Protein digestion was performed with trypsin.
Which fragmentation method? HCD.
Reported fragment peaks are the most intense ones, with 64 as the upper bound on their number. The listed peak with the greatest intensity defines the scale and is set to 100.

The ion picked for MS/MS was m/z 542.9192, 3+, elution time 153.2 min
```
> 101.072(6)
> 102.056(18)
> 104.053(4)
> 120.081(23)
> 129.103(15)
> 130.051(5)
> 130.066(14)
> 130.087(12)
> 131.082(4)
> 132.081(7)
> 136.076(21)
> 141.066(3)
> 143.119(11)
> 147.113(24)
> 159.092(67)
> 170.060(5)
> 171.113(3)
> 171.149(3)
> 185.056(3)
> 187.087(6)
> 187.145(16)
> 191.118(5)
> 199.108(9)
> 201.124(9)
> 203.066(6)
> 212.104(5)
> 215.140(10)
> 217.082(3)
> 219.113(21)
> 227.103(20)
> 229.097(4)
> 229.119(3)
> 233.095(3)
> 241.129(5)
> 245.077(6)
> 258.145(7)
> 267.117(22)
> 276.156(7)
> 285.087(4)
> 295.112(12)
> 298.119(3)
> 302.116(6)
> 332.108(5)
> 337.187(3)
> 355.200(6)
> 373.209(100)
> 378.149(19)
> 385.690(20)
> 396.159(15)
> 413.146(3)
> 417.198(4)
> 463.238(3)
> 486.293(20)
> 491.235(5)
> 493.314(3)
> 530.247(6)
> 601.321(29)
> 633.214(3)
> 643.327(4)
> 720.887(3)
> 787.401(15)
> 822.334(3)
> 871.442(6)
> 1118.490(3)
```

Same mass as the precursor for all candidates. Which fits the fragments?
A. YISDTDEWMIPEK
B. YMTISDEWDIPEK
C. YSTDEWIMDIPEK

Answer: B (YMTISDEWDIPEK).

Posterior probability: 0.99
Fragment assignments: 373.209 is y3, 159.092 is W immonium, 601.321 is y5, 147.113 is y1, 267.117 is a2, 136.076 is Y immonium, 227.103 is PE internal, 486.293 is y4, 385.690 is y6-NH3 2+, 378.149 is b3-H2O, 102.056 is E immonium, 187.145 is TI-CO internal, 129.103 is y1-H2O, 396.159 is b3, 787.401 is y6, 295.112 is b2, 130.087 is y1-NH3, 215.140 is TI internal, 201.124 is IS internal, 199.108 is PE-CO internal, 258.145 is y2-H2O, 276.156 is y2, 245.077 is DE internal, 355.200 is y3-H2O, 302.116 is WD internal, 203.066 is SD internal, 332.108 is SDE internal, 491.235 is b4-H2O, 104.053 is M immonium, 417.198 is TISD internal, 185.056 is SD-H2O internal, 229.119 is DI internal, 233.095 is MT internal, 822.334 is b7-H2O, 217.082 is DE-CO internal